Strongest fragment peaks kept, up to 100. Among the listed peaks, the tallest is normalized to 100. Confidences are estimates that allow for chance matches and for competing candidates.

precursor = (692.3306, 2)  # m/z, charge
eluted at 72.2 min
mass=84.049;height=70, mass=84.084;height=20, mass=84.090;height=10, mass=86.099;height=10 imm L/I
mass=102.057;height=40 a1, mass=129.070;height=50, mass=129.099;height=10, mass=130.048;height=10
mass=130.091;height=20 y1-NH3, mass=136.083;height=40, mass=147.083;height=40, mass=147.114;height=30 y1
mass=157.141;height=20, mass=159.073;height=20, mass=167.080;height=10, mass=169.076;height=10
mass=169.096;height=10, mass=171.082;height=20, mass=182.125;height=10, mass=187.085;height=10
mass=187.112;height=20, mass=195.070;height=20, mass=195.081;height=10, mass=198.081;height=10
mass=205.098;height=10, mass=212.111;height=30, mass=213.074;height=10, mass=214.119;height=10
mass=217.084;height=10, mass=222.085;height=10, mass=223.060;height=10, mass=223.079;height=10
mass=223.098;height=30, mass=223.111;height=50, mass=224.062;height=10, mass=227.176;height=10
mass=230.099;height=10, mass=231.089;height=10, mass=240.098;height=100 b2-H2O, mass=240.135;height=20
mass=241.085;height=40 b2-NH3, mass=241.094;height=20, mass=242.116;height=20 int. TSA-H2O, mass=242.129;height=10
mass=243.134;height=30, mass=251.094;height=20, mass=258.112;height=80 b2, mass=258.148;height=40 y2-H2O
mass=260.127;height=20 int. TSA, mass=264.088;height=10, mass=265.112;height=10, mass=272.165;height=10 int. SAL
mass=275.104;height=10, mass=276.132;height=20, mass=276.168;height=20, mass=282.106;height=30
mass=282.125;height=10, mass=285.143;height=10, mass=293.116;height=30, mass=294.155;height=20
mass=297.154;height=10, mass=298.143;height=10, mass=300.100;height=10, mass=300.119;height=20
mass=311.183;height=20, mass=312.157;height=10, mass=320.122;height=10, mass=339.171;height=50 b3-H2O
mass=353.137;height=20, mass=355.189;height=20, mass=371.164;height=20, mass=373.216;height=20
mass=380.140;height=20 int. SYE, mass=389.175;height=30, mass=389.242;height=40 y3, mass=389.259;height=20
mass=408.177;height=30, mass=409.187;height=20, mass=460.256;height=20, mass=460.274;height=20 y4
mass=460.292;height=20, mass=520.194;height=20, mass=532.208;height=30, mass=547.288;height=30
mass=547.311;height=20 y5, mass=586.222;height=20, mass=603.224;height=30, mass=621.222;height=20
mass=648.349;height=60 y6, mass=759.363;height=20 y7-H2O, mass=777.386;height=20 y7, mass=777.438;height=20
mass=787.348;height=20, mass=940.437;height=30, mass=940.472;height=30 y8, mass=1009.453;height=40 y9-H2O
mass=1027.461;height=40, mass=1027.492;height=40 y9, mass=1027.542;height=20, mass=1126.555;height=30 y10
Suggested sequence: EQVSYETSALEK
P(correct): 99%
Chemical formula: C59H94N14O24
Calculated monoisotopic mass: 1382.6565 Da
Precursor mass error: -7.1 ppm
Cleavages seen: 9 of 11
Measured neutral mass: 1382.647 Da
Residues the ladder does not order: E1-Q2, L10-E11

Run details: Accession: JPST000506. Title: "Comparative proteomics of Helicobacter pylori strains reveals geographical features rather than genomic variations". Sample conditions: organism: Helicobacter pylori. The protein sample was treated with trypsin for digestion.